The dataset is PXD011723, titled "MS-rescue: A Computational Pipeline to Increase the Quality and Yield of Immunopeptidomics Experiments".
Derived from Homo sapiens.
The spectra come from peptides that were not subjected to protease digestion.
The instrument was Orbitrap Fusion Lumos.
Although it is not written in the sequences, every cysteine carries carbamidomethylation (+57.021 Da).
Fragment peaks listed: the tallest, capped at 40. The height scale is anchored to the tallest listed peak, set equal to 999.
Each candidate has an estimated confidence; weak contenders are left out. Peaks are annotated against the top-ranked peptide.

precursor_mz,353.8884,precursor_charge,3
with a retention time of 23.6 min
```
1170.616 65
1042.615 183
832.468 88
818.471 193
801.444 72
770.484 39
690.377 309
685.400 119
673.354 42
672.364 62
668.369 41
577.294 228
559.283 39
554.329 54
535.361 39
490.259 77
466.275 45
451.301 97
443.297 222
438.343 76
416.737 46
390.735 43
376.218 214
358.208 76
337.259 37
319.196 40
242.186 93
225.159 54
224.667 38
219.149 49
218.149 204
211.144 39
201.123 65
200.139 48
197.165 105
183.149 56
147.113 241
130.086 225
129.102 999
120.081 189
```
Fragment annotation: 147.113 y1, 218.149 y2, 319.196 y3, 376.218 y4, 490.259 y5, 577.294 y6, 690.377 y7, 818.471 y8, 242.186 b2, 129.102 y1-H2O, 130.086 y1-NH3, 200.139 y2-H2O, 201.123 y2-NH3, 358.208 y4-H2O, 559.283 y6-H2O, 672.364 y7-H2O, 673.354 y7-NH3, 801.444 y8-NH3, 225.159 b2-NH3
Peptide: KIKLSNGTAK
How sure: near certain
Molecular formula: C46H86N14O14
Theoretical neutral mass: 1058.6448 Da
Mass error: -1.3 ppm
Intensity explained: 66%
From protein: ADP-ribosylation factor-like protein 4C (ARL4C, P56559)
Taxon: Homo sapiens
Neutral mass: 1058.643 Da